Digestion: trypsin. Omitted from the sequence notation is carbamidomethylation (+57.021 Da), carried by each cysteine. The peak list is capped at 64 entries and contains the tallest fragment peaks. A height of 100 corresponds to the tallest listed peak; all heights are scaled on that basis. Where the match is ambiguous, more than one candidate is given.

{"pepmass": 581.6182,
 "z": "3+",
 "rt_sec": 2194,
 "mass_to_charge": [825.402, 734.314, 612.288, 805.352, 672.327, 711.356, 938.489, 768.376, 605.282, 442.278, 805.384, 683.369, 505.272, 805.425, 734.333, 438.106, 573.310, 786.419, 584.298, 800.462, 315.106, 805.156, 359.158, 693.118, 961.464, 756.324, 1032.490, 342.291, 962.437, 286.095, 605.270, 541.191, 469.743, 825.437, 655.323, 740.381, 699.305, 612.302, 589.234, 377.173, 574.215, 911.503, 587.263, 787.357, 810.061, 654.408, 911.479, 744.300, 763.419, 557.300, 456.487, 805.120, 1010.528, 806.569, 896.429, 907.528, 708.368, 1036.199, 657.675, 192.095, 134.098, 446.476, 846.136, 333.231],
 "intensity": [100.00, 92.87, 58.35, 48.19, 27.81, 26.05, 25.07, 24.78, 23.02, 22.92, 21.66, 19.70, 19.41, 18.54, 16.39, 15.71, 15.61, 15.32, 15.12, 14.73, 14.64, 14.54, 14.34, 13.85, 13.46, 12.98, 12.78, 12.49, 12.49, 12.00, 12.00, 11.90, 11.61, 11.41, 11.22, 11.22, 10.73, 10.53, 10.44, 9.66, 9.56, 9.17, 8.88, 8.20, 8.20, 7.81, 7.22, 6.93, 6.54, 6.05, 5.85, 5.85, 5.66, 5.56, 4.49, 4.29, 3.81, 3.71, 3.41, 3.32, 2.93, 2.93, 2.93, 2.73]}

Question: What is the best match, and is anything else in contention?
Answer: RVLY[+79.9663]VGGLAEEVDDK [99%]

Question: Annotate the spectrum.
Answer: 825.402 b7, 734.314 y6, 612.288 b4, 805.352 y7, 711.356 b5, 938.489 b8, 768.376 b6, 605.282 y5, 505.272 b9^2, 584.298 a4, 359.158 y3-H2O, 1032.490 y10, 469.743 b8^2, 740.381 a6, 377.173 y3, 587.263 y5-H2O, 787.357 y7-H2O

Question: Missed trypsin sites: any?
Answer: The missed-cleavage count is 1, with no cut after R1.

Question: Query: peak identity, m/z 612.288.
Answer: Identity of m/z 612.288: b4 - the first 4 residues (RVLY), charge 1+.